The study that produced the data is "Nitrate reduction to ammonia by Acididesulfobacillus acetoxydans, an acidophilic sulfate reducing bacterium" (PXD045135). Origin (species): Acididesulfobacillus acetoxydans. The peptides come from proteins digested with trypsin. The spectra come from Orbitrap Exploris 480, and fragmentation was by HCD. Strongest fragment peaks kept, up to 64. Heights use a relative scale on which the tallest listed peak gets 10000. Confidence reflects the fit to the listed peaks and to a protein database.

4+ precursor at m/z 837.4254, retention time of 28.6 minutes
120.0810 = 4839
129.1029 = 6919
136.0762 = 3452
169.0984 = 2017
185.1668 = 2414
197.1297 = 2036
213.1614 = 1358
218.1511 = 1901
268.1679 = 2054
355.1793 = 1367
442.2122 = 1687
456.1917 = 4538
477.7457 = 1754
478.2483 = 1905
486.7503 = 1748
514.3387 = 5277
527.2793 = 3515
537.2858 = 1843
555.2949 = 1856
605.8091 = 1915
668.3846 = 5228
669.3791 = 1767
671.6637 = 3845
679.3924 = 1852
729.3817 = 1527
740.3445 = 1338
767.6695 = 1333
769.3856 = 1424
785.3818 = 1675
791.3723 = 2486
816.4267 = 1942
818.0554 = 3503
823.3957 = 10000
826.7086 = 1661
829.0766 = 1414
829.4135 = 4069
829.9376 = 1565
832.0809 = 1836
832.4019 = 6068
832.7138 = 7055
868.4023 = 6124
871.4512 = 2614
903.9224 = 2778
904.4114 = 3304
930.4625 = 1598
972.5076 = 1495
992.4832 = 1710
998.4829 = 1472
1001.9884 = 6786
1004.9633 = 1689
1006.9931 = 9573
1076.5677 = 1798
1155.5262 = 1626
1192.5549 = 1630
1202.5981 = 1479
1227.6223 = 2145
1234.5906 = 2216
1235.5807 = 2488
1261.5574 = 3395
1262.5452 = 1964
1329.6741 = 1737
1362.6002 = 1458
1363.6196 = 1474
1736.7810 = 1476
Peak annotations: 1261.56 is y11, 1362.60 is y12 +T, 868.40 is y15++ +PLY, 903.92 is y16++ +A, 1001.99 is y18++ +PV, 871.45 is b7, 972.51 is b8 +T, 486.75 is b8++, 477.75 is b8-H2O++, 478.25 is b8-NH3++, 527.28 is b9-H2O++, 1227.62 is b11-H2O, 268.17 is PVA internal, 120.08 is immonium F, 136.08 is immonium Y
Peptide: ERQNPFVTVSSVPVAPLYTPEHSAGTDYER
Estimated probability: 60%
Precursor neutral mass: 3345.672 Da